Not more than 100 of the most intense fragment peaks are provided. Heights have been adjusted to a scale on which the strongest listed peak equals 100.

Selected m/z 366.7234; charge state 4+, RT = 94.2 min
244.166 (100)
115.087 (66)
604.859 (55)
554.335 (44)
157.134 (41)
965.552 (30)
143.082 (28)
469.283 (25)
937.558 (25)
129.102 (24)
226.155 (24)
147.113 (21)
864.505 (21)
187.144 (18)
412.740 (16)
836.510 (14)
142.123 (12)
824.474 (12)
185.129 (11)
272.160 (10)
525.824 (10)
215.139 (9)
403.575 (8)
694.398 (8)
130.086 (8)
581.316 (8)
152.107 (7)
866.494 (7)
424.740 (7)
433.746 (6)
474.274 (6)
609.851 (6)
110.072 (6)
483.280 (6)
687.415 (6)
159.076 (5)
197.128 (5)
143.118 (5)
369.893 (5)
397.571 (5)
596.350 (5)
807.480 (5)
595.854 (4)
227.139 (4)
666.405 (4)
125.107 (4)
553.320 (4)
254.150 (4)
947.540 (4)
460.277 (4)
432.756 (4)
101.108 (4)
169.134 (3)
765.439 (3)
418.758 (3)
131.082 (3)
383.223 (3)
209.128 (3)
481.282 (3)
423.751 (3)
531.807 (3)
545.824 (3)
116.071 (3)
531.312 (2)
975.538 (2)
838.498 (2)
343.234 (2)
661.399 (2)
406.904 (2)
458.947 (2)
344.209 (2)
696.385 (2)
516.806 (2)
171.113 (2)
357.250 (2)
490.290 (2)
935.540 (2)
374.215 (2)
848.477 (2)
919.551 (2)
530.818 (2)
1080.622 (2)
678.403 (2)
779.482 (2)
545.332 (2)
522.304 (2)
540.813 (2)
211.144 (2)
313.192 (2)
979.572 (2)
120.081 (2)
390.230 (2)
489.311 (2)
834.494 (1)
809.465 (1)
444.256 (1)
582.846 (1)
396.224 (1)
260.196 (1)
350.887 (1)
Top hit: AALTGLLHRTSVPK
Confidence: very strong, 99%
Chemical formula: C65H114N20O18
Calculated mass: 1462.8620 Da
Bond coverage: 11 of 13
Source protein: Trifunctional enzyme subunit beta, mitochondrial (HADHB, P55084)
Position in protein: 82-95
Protein's organism: Homo sapiens
Precursor neutral mass: 1462.864 Da
Order not shown by the fragments: T10-S11
Assignments:
mz,ion
147.113,y1+
244.166,y2+
343.234,y3+
531.312,y5+
687.415,y6+
344.209,y6++
824.474,y7+
412.740,y7++
937.558,y8+
469.283,y8++
313.192,y8+++
525.824,y9++
350.887,y9+++
554.335,y10++
369.893,y10+++
604.859,y11++
403.575,y11+++
661.399,y12++
143.082,b2+
129.102,y1-H2O+
130.086,y1-NH3+
226.155,y2-H2O+
227.139,y2-NH3+
919.551,y8-H2O+
460.277,y8-H2O++
545.332,y10-H2O++
545.824,y10-NH3++
595.854,y11-H2O++
596.350,y11-NH3++
396.224,b5-H2O+
115.087,a2+
131.082,internal-TG-CO
143.118,internal-GL-CO
157.134,internal-AL-CO
159.076,internal-TG
169.134,internal-VP-CO
171.113,internal-GL
185.129,internal-AL
187.144,internal-LT-CO
197.128,internal-VP
215.139,internal-LT
254.150,internal-LTG-H2O
272.160,internal-LTG
444.256,internal-RTSV
101.108,imm K
110.072,imm H

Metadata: Sample organism: Homo sapiens. Sample conditions: method: Q Exactive, LC-MS/MS. Digestion of the proteins employed trypsin. The data were collected using HCD fragmentation.